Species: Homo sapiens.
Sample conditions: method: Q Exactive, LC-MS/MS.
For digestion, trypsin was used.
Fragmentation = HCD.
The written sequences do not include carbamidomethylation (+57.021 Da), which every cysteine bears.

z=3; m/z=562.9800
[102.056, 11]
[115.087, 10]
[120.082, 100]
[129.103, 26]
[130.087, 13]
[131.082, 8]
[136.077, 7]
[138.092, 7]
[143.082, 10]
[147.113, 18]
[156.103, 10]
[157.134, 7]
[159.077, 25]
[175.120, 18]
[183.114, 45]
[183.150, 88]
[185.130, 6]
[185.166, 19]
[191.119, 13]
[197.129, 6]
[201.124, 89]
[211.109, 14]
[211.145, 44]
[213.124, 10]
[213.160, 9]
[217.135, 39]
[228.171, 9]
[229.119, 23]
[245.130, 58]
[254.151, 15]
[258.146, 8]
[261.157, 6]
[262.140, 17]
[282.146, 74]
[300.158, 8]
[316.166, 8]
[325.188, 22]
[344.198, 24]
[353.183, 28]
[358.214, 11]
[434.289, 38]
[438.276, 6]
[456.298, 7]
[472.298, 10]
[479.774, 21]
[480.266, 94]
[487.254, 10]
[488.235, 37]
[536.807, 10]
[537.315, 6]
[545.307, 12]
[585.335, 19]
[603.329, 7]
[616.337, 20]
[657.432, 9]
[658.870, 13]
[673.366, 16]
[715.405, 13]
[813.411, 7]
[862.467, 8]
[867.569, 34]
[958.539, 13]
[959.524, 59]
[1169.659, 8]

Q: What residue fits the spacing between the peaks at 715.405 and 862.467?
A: The observed gap, 147.062, agrees with the residue mass of phenylalanine (F), 147.068.

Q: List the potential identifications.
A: EVAAFPLPFVKPEN[Deamidated]K [99%]

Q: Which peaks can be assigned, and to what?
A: 147.11 (y1), 262.14 (y2), 488.24 (y4), 616.34 (y5), 715.41 (y6), 862.47 (y7), 959.52 (y8), 480.27 (y8++), 536.81 (y9++), 1169.66 (y10), 585.34 (y10++), 658.87 (y11++), 229.12 (b2), 300.16 (b3), 129.10 (y1-H2O), 130.09 (y1-NH3), 211.11 (b2-H2O), 282.15 (b3-H2O), 353.18 (b4-H2O), 102.06 (a1), 201.12 (a2), 115.09 (int(AA-CO)), 143.08 (int(AA)), 183.15 (int(PL-CO)), 211.15 (int(PL)), 217.14 (int(FP-CO)), 228.17 (int(VK)), 245.13 (int(FP)), 316.17 (int(AFP)), 344.20 (int(PFV)), 358.21 (int(FPL)), 120.08 (imm F)

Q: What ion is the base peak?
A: The annotation at m/z 120.082 is imm F, which stands for the immonium ion of phenylalanine.

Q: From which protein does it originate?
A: Glycine dehydrogenase (decarboxylating), mitochondrial (GLDC, P23378), residues 967 to 981.

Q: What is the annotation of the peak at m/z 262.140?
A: m/z 262.140 corresponds to y2, i.e. the last 2 residues (NK), charge 1+.